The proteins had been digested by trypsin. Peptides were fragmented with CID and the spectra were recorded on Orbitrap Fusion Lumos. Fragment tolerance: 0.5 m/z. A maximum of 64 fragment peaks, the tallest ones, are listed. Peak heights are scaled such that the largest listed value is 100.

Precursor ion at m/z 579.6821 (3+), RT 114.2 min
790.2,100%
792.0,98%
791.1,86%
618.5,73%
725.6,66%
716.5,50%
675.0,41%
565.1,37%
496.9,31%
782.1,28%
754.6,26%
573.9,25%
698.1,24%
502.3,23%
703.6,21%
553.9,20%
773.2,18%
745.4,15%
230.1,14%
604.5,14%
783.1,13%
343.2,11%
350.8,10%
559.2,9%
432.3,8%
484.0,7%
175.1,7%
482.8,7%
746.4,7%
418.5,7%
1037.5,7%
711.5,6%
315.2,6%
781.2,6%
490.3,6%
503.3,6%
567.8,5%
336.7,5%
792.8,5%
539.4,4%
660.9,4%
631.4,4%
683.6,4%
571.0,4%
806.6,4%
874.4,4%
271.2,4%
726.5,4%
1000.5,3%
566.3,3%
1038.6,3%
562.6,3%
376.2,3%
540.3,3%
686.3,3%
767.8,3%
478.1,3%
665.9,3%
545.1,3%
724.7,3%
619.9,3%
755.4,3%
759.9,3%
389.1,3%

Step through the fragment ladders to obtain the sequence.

Precursor m/z 579.6821, charge 3+, neutral mass 1736.024 Da.

Stepping through the y ions from the C-terminus, beginning from water plus a proton (19.018):
y1 175.1: +156.1 = R
y3 389.1: +214.0 = a gap that may be D + V, or L/I + T (this step gives no order)
y4 502.3: +113.2 = L/I
y5 631.4: +129.1 = E
y6 745.4: +114.0 = N
y7 874.4: +129.0 = E
y8 1037.5: +163.1 = Y
The gap from the last y ion to the whole peptide (MH+) is 699.5, which corresponds to a gap that may be K(+229.16) + L/I, after taking off the terminal +229.16 (this step gives no order)

From these steps alone: [699.5 Da]YENEL[214.0 Da]R. Leu and Ile weigh the same, so both are written L.

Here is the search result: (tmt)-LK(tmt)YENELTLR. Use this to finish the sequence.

(tmt)-LK(tmt) weighs 699.505, for the gap of 699.5.
TL weighs 214.132, for the gap of 214.0.
Total: 1736.024 Da calculated, 1736.024 Da from the precursor.

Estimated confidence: 0.99
Fragment annotation:
* 175.1 = y1
* 271.2 = y2-NH3
* 315.2 = a1
* 343.2 = b1
* 350.8 = b2^2+
* 389.1 = y3
* 432.3 = b3^2+
* 496.9 = b4^2+
* 502.3 = y4
* 503.3 = y4 isotope
* 553.9 = b5^2+
* 573.9 = parent-H2O^3+
* 618.5 = b6^2+
* 631.4 = y5
* 675.0 = b7^2+
* 698.1 = y9^2+
* 716.5 = b8-H2O^2+
* 725.6 = b8^2+
* 745.4 = y6
* 746.4 = y6 isotope
* 773.2 = b9-H2O^2+
* 782.1 = b9^2+
* 874.4 = y7
* 1037.5 = y8
* 1038.6 = y8 isotope